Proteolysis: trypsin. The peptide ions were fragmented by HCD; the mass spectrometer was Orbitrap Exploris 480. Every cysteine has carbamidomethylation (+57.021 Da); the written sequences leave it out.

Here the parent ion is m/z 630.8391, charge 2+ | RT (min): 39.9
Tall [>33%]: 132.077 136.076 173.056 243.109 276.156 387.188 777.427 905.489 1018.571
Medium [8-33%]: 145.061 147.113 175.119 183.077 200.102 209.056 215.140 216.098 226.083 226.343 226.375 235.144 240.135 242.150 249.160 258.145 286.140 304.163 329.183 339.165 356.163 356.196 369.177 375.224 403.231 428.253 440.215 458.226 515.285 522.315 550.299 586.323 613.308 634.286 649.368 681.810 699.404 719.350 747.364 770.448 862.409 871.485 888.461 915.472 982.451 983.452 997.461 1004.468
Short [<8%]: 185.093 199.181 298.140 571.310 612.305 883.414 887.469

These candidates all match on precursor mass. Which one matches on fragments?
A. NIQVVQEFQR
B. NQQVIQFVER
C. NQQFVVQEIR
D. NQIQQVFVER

The answer is D.

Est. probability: 99%
Assigned peaks:
| m/z | ion |
|---|---|
| 905.49 | y7+ |
| 1018.57 | y8+ |
| 243.11 | b2+ |
| 777.43 | y6+ |
| 175.12 | y1+ |
| 550.30 | y4+ |
| 226.08 | b2-NH3+ |
| 649.37 | y5+ |
| 888.46 | y7-NH3+ |
| 356.20 | b3+ |
| 304.16 | y2+ |
| 403.23 | y3+ |
| 339.17 | b3-NH3+ |
| 887.47 | y7-H2O+ |
| 612.31 | b5+ |